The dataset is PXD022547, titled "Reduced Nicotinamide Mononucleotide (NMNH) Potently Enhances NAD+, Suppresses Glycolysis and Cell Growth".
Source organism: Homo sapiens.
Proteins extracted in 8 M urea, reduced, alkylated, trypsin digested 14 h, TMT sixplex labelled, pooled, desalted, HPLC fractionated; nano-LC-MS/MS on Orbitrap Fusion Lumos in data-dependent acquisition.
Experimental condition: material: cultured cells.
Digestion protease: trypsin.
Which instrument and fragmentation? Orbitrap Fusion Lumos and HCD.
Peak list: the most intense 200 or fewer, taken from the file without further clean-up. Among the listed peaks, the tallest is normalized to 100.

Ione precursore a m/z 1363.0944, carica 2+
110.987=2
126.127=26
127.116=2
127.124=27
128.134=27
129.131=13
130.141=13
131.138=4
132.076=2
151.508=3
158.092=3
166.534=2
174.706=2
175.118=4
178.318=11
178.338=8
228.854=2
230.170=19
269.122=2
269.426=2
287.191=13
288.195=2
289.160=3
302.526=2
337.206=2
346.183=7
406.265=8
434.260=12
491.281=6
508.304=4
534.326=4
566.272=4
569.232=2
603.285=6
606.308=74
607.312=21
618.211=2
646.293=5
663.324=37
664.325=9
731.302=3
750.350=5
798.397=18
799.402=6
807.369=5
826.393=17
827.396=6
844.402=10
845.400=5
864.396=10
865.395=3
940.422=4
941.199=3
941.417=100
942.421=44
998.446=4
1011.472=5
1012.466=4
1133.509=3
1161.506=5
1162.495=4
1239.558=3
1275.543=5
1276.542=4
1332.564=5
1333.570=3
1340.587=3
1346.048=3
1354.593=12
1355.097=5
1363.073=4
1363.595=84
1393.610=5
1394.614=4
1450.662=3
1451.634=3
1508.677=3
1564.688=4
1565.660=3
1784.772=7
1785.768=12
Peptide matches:
#1 [TMT6plex]-GFGDGYN[Deamidated]GYGGGPGGGNFGGSPGYGGGR (prob. 99%)
Mods: a TMT 6/10/11-plex tag on the N-terminus and deamidation on N7
Elemental formula: C116[13C]4H162N33[15N]O40
Calculated monoisotopic mass: 2724.1792 Da
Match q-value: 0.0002
Measured neutral mass: 2724.174 Da
Order not fixed by the main ion series: P13-G14, G15-N17, S21-P22, G23-Y24
Ions assigned:
126.127  reporter
127.124  reporter
128.134  reporter
129.131  reporter
130.141  reporter
131.138  reporter
158.092  y1-NH3
175.118  y1
230.170  whole tag
269.122  internal GGGP
287.191  b1
288.195  b1 isotope
289.160  y3
346.183  y4
406.265  a2
434.260  b2
491.281  b3
566.272  y6
606.308  b4
607.312  b4 isotope
646.293  y7-NH3
663.324  b5
664.325  b5 isotope
750.350  y8
798.397  a6
799.402  a6 isotope
807.369  y9
826.393  b6
827.396  b6 isotope
864.396  y10
865.395  y10 isotope
941.417  b7
942.421  b7 isotope
998.446  b8
1011.472  y11
1133.509  a9
1161.506  b9
1239.558  y14
1275.543  b11
1276.542  b11 isotope
1332.564  b12
1333.570  b12 isotope
1354.593  prec-NH3 2+
1355.097  prec-NH3 2+ isotope
1393.610  y16
1394.614  y16 isotope
1450.662  y17
1564.688  y19
1784.772  y21
1785.768  y21 isotope